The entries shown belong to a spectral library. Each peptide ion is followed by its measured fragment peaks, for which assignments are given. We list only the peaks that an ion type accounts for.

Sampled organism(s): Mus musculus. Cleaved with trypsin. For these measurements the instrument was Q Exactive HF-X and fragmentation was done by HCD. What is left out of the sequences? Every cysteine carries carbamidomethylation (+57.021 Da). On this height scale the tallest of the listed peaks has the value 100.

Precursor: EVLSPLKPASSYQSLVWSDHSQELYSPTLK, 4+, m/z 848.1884
129.102	58	y1-H2O
136.076	73	imm Y
147.113	20	y1
183.149	16	int(PL-CO)
201.123	100	a2
211.108	16	b2-H2O
211.144	12	int(PL)
229.119	66	b2
260.198	12	y2
292.129	11	int(YQ)
324.192	19	b3-H2O
339.240	30	int(PLK)
342.203	19	b3
411.222	27	b4-H2O
426.270	11	int(SPLK)
429.235	17	b4
458.297	36	y4
545.328	29	y5
651.841	11	y11^2+
708.390	15	y6
735.388	13	b14-H2O^2+
735.880	12	b14-NH3^2+
752.866	26	y13^2+
837.404	12	y14-NH3^2+
845.908	85	y14^2+
895.443	68	y15^2+
951.983	30	y16^2+
987.831	19	y26^3+
995.501	59	y17^2+
1016.853	14	y27^3+
1051.019	19	y18-NH3^2+
1054.549	16	y28^3+
1059.536	26	y18^2+
1091.609	14	b11-H2O
1165.608	12	y10
1312.141	33	y23^2+
Certainty: firm, 99%